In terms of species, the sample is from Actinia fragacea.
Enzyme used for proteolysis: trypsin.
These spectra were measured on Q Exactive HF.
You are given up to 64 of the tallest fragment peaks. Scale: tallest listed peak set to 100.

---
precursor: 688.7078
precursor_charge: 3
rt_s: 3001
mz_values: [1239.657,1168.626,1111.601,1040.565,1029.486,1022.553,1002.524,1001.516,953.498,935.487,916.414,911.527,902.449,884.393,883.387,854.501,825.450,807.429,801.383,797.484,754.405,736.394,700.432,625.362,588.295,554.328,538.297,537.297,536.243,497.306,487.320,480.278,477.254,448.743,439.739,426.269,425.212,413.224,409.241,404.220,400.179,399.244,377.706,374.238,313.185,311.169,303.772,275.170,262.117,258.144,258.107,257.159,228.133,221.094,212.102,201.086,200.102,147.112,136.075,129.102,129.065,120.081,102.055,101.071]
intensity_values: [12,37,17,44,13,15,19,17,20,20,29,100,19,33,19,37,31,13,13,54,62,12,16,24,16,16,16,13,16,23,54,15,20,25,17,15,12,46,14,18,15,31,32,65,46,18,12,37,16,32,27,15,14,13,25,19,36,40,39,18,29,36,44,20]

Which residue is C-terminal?
Lysine, K.

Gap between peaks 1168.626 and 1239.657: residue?
Gap of 71.031 observed, consistent with residue mass 71.037 for alanine (A).

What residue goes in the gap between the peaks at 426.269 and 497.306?
The spacing comes out at 71.037. That corresponds to alanine (A), residue mass 71.037.

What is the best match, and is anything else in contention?
1. QALLAGAEAAGAEGGPNVIVQK - 0.99

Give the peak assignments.
101.071: a1
102.055: immonium E
129.065: int(AG)
129.102: y1-H2O
147.112: y1
200.102: b2
201.086: int(AE)
212.102: int(PN)
228.133: int(VQ)
257.159: y2-H2O
258.107: int(GAE)
258.144: y2-NH3
275.170: y2
311.169: int(PNV)
313.185: b3
374.238: y3
399.244: y7²⁺
409.241: b4-NH3
426.269: b4
480.278: b5-NH3
487.320: y4
497.306: b5
537.297: b6-NH3
554.328: b6
625.362: b7
700.432: y6
736.394: b8-H2O
754.405: b8
797.484: y7
807.429: b9-H2O
825.450: b9
854.501: y8
911.527: y9
935.487: b11-H2O
953.498: b11
1022.553: y10-H2O
1040.565: y10
1111.601: y11
1168.626: y12
1239.657: y13